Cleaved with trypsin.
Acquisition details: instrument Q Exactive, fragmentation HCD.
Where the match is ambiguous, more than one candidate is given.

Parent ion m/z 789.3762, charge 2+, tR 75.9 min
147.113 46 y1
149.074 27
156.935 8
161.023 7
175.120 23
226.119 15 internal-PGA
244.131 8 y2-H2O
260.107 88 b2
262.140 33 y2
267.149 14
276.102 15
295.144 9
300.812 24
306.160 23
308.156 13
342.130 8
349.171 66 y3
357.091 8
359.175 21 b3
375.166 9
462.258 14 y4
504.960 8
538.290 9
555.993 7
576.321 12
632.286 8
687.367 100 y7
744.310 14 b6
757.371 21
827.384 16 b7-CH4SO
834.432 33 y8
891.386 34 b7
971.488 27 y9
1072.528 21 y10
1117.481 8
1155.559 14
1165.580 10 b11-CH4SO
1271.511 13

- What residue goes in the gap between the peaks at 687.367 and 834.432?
  The distance between the peaks is 147.065, which fits the residue mass of phenylalanine (F), 147.068.

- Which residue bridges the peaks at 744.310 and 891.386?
  The residue mass of phenylalanine (F) is 147.068, which matches the gap of 147.076.

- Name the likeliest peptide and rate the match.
  * MQVM(ox)THFPGAISDK, 0.98

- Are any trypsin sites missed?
  No missed cleavages.

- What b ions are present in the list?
  b2, b3, b6 and b7.